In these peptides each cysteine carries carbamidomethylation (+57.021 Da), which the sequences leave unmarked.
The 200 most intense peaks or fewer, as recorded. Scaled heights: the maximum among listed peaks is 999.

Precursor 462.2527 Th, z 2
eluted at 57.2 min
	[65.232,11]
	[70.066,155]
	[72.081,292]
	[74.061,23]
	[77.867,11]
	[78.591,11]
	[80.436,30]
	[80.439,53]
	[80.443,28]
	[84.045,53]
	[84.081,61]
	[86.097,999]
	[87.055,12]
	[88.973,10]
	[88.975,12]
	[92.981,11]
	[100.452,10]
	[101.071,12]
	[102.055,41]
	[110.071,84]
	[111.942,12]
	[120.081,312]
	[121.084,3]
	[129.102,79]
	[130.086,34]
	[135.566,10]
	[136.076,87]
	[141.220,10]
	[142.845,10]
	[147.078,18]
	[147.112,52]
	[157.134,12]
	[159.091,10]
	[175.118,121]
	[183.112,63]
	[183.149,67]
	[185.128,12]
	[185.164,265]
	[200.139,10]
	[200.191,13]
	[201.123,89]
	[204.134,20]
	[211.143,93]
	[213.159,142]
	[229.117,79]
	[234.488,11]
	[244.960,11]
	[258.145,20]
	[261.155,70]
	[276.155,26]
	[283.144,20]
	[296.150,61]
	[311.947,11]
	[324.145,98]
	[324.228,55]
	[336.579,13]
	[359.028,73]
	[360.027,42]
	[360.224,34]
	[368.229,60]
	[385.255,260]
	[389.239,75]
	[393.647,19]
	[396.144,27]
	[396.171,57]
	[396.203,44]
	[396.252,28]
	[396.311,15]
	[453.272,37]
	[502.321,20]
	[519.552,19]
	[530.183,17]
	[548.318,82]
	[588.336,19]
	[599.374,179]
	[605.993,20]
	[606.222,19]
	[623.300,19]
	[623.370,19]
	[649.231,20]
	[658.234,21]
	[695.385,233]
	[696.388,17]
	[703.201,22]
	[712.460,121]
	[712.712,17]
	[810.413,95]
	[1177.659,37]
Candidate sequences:
1) LDFYPLR (prob. 99%)
Modifications: none | Molecular formula: C45H66N10O11 | Calculated monoisotopic mass: 922.4913 Da | Precursor mass error: -0.4 ppm | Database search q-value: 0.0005 | Organism: Schistosoma mansoni | Precursor neutral mass: 922.491 Da
Identified fragments:
imm L/I	86.10
imm F	120.08
y3	385.26
y5	695.39
imm P	70.07
y1	175.12
y6	810.41
internal PL	211.14
a2	201.12
imm Y	136.08
y4	548.32
b2	229.12
internal PL-CO	183.15
y3-NH3	368.23
y5 isotope	696.39
imm F isotope	121.08
Likely co-fragmented peptide: LVLPIIEK, charge 2, m/z 462.81; its peaks: y1 147.11, b2 213.16, y2 276.16, y3 389.24, y4 502.32, y5 599.37, y6 712.46

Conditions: Organism: Schistosoma mansoni. Sample details: material: esophageal fragment of adult worm; time: adult, 45 days after mouse infection. The peptides come from proteins digested with trypsin. The peptides were measured on Q Exactive HF.